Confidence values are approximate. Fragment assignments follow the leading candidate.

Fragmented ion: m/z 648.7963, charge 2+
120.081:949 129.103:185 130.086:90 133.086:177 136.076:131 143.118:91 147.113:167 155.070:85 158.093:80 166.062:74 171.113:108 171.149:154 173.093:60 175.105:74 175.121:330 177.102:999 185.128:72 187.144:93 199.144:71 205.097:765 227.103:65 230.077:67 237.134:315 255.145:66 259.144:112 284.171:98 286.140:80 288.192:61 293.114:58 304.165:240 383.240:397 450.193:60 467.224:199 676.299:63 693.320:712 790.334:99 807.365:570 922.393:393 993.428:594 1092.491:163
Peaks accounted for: 175.121: y1, 467.224: y3, 693.320: y5, 807.365: y6, 922.393: y7, 1092.491: y9, 205.097: b2, 304.165: b3, 993.428: b9, 158.093: y1-NH3, 450.193: y3-NH3, 676.299: y5-NH3, 790.334: y6-NH3, 177.102: a2, 143.118: VA-CO internal, 171.113: VA internal, 227.103: PE internal, 230.077: DN internal, 286.140: VAD internal, 293.114: EY internal, 120.081: immonium F, 136.076: immonium Y
What it could be: {"GFVADNPEYER": "almost certain"}
PTMs: none | Formula: C57H81N15O20 | Calculated mass: 1295.5782 Da | Cleavages seen: 8 of 10 | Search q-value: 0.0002 | From protein: 60S acidic ribosomal protein P0 (KXV57_001095, A0A229XS48) | Residues: 65-75 | Species: Aspergillus fumigatus | Measured neutral mass: 1295.578 Da

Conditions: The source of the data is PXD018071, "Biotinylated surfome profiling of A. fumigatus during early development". The sample was obtained from Aspergillus fumigatus CEA10. Experimental condition: strain: CEA10; extract: SDS buffer extract. The peptides result from digestion with trypsin. For these measurements the instrument was Q Exactive HF.